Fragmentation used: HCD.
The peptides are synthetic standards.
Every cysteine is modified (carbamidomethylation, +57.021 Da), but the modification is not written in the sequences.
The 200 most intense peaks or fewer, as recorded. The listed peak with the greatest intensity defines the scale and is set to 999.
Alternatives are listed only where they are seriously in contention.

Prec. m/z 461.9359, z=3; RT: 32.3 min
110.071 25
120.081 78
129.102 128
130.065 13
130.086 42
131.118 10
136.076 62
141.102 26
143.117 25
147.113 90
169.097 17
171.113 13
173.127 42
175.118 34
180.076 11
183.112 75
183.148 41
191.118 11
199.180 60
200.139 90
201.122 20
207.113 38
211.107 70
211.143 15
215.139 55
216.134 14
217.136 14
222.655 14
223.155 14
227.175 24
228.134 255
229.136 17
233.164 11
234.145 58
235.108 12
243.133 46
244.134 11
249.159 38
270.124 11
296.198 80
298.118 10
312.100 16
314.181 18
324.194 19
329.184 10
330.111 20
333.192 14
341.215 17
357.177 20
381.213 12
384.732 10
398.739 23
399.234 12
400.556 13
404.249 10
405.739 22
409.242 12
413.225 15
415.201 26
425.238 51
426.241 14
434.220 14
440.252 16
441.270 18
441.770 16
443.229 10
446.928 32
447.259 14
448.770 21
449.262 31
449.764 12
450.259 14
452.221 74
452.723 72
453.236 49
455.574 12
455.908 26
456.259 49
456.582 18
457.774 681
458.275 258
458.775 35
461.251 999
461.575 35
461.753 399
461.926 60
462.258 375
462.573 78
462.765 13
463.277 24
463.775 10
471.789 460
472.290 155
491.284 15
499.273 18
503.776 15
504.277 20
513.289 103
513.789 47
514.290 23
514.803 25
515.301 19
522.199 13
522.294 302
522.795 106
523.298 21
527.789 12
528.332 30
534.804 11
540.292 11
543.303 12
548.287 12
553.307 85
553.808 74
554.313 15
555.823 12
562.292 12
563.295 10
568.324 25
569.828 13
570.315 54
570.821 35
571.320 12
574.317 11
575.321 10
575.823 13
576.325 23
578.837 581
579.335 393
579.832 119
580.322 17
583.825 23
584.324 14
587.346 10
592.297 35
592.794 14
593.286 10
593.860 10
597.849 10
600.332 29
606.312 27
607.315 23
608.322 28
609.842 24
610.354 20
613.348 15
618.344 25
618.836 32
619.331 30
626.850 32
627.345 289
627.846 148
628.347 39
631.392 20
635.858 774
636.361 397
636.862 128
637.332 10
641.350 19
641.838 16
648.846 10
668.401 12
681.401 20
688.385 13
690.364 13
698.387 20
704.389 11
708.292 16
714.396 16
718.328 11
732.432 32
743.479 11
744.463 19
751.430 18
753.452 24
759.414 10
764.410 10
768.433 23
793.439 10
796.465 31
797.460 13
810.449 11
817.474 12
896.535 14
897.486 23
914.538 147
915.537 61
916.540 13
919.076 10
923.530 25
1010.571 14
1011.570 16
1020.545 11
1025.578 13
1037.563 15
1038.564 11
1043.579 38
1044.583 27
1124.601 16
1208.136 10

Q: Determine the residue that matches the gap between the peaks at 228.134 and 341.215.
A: The gap amounts to 113.081; the matching residue is leucine or isoleucine (L/I) at residue mass 113.084.

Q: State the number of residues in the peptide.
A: 12 amino acid residues.

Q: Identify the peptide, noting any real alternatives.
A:
1) LNIEPLRSNLSK (confidence 99%)

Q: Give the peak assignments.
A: 147.113 y1 +K, 234.145 y2 +S, 914.538 y8, 457.774 y8++, 1043.579 y9 +E, 522.294 y9++, 578.837 y10++ +I, 635.858 y11++ +N, 228.134 b2 +LN, 341.215 b3 +I, 923.530 b8, 1037.563 b9 +N, 129.102 y1-H2O, 130.086 y1-NH3, 216.134 y2-H2O, 896.535 y8-H2O, 448.770 y8-H2O++, 449.262 y8-NH3++, 1025.578 y9-H2O, 513.289 y9-H2O++, 569.828 y10-H2O++, 626.850 y11-H2O++, 627.345 y11-NH3++, 211.107 b2-NH3, 324.194 b3-NH3, 453.236 b4-NH3, 1020.545 b9-NH3, 200.139 a2, 456.259 p-NH3+++, 173.127 internal LS-CO, 183.112 internal LS-H2O, 183.148 internal PL-CO, 201.122 internal LS, 211.143 internal PL, 215.139 internal IE-CO, 243.133 internal IE, 357.177 internal NIE, 681.401 internal PLRSNL, 229.136 b2 M+1, 449.764 y8-NH3++ M+1, 458.275 y8++ M+1, 458.775 y8++ M+2, 513.789 y9-H2O++ M+1, 514.290 y9-H2O++ M+2, 522.795 y9++ M+1, 523.298 y9++ M+2, 579.335 y10++ M+1, 579.832 y10++ M+2, 627.846 y11-NH3++ M+1, 628.347 y11-NH3++ M+2, 636.361 y11++ M+1, 636.862 y11++ M+2, 915.537 y8 M+1, 916.540 y8 M+2, 1038.564 b9 M+1, 1044.583 y9 M+1

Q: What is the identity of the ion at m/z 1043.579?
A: Ion y9 is the peak at m/z 1043.579: the last 9 residues (EPLRSNLSK), charge 1+.

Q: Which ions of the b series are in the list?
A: b2, b3, b8 and b9.

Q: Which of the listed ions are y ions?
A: y1, y2, y8, y9, y10 and y11.

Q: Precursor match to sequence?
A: m/z (calc) = 461.9367; error = -1.7 ppm.